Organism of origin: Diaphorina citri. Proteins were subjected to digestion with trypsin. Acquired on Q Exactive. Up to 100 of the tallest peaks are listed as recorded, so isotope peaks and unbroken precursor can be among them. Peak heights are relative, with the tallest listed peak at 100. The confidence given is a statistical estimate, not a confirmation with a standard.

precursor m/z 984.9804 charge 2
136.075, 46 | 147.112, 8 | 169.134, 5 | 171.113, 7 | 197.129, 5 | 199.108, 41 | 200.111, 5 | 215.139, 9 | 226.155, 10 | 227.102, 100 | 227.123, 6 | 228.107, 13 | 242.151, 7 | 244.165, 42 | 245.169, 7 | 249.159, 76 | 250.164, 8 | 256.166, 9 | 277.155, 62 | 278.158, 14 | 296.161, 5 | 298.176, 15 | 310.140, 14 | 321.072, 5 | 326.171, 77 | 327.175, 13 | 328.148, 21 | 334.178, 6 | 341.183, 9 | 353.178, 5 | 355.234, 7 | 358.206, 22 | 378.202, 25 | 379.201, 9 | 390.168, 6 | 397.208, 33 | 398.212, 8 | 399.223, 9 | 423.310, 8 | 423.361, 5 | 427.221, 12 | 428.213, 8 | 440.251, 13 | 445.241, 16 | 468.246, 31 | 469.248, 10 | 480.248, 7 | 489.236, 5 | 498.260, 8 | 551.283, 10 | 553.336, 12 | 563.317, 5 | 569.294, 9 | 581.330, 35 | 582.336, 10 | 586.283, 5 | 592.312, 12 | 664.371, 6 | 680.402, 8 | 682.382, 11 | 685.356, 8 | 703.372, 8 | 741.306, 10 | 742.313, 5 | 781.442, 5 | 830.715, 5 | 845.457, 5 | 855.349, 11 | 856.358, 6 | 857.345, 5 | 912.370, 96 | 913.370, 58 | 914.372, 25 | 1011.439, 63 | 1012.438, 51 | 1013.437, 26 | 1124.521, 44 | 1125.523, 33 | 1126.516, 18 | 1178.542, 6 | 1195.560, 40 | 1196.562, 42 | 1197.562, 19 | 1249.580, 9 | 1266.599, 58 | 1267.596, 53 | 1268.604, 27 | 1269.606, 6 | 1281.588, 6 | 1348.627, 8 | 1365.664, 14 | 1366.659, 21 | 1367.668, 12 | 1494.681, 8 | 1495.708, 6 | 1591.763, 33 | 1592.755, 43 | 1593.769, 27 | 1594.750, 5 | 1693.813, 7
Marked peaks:
| m/z | ion |
|---|---|
| 147.112 | y(1) +K |
| 244.165 | y(2) +P |
| 358.206 | y(3) +N |
| 445.241 | y(4) +S |
| 592.312 | y(5) +F |
| 741.306 | y(6) +C[Methylthio] |
| 855.349 | y(7) +N |
| 912.370 | y(8) +G |
| 1011.439 | y(9) +V |
| 1124.521 | y(10) +L |
| 1195.560 | y(11) +A |
| 1266.599 | y(12) +A |
| 1365.664 | y(13) +V |
| 1591.763 | y(15) +PE |
| 277.155 | b(2) +YL |
| 378.202 | b(3) +T |
| 703.372 | b(6) +PEV |
| 226.155 | y(2)-H2O |
| 341.183 | y(3)-NH3 |
| 428.213 | y(4)-NH3 |
| 1178.542 | y(11)-NH3 |
| 1249.580 | y(12)-NH3 |
| 1348.627 | y(13)-NH3 |
| 586.283 | b(5)-H2O |
| 685.356 | b(6)-H2O |
| 249.159 | a(2) |
| 171.113 | internal VA |
| 197.129 | internal LT-H2O |
| 199.108 | internal TP |
| 215.139 | internal LT |
| 227.102 | internal PE |
| 242.151 | internal VAA |
| 256.166 | internal AAL |
| 310.140 | internal TPE-H2O |
| 326.171 | internal PEV |
| 328.148 | internal TPE |
| 355.234 | internal VAAL |
| 397.208 | internal PEVA |
| 427.221 | internal TPEV |
| 468.246 | internal PEVAA |
| 581.330 | internal PEVAAL |
| 136.075 | imm(Y) |
| 200.111 | internal TP isotope |
| 228.107 | internal PE isotope |
| 245.169 | y(2) isotope |
| 250.164 | a(2) isotope |
| 278.158 | b(2) isotope |
| 327.175 | internal PEV isotope |
| 379.201 | b(3) isotope |
| 398.212 | internal PEVA isotope |
| 469.248 | internal PEVAA isotope |
| 582.336 | internal PEVAAL isotope |
| 742.313 | y(6) isotope |
| 856.358 | y(7) isotope |
| 913.370 | y(8) isotope |
| 914.372 | y(8) 2nd isotope |
| 1012.438 | y(9) isotope |
| 1013.437 | y(9) 2nd isotope |
| 1125.523 | y(10) isotope |
| 1126.516 | y(10) 2nd isotope |
| 1196.562 | y(11) isotope |
| 1197.562 | y(11) 2nd isotope |
| 1267.596 | y(12) isotope |
| 1268.604 | y(12) 2nd isotope |
| 1269.606 | y(12) 3rd isotope |
| 1366.659 | y(13) isotope |
| 1367.668 | y(13) 2nd isotope |
| 1592.755 | y(15) isotope |
| 1593.769 | y(15) 2nd isotope |
Top hit: YLTPEVAALVGNC[Methylthio]FSNPK [very high, 99%]
PTMs: methylthio (MMTS) blocking on C13
Formula: C88H137N21O26S2
Monoisotopic mass: 1967.9485 Da
Matched intensity: 89%
Bonds covered: 15 of 17
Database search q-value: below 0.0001
From protein: LOW QUALITY PROTEIN: apolipophorins-like (LOC103505251, A0A3Q0IJI9)
Protein's organism: Diaphorina citri
Precursor neutral mass: 1967.946 Da
Order taken from the database: Y1-L2, P4-E5